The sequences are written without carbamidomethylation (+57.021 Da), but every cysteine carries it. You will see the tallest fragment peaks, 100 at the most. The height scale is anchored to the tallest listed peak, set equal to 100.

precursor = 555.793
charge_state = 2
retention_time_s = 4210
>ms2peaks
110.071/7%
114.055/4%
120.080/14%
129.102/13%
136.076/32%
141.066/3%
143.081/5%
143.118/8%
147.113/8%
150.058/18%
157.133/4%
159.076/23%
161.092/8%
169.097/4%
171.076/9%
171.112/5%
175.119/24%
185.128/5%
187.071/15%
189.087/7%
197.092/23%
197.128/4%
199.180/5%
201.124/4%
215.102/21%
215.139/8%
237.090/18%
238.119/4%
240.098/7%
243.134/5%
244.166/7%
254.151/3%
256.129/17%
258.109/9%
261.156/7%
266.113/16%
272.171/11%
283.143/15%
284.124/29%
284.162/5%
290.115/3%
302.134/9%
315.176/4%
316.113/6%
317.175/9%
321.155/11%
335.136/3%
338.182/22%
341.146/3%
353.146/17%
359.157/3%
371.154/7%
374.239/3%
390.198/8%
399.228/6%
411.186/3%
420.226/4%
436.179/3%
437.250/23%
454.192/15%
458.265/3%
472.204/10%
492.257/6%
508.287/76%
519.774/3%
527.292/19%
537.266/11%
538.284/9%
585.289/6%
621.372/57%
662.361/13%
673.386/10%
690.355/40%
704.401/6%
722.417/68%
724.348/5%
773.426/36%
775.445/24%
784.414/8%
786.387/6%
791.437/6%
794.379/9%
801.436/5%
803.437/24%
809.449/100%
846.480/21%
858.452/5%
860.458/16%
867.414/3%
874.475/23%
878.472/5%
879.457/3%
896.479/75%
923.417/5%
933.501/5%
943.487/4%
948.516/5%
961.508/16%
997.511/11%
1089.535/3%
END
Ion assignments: 175.119 (y1 +R), 338.182 (y2 +Y), 437.250 (y3 +V), 508.287 (y4 +A), 621.372 (y5 +L), 722.417 (y6 +T), 809.449 (y7 +S), 896.479 (y8 +S), 114.055 (b1 +(+42.01)-A), 215.102 (b2 +T), 302.134 (b3 +S), 321.155 (y2-NH3), 420.226 (y3-NH3), 704.401 (y6-H2O), 791.437 (y7-H2O), 878.472 (y8-H2O), 879.457 (y8-NH3), 197.092 (b2-H2O), 284.124 (b3-H2O), 371.154 (b4-H2O), 472.204 (b5-H2O), 585.289 (b6-H2O), 143.118 (internal AV-CO), 157.133 (internal LA-CO), 161.092 (internal TS-CO), 171.076 (internal TS-H2O), 171.112 (internal AV), 185.128 (internal LA), 189.087 (internal TS), 197.128 (internal TL-H2O), 215.139 (internal TL), 136.076 (immonium Y)
Plausible peptides:
1. (+42.01)-ATSSTLAVYR 0.99
PTMs: acetylation on the N-terminus; Molecular formula: C48H79N13O17; Theoretical neutral mass: 1109.5717 Da; Intensity explained: 50%; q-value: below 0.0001; Order taken from the database: none

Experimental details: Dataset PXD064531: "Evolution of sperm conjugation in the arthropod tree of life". Sample conditions: organism: Cuerna striata; material: spermatostyles (pooled from several males); extract: SDS-PAGE gel slice, in-gel tryptic digest; fraction: gel slice 2. The peptides come from proteins digested with trypsin. Measurements were performed with Orbitrap Fusion Lumos as the instrument.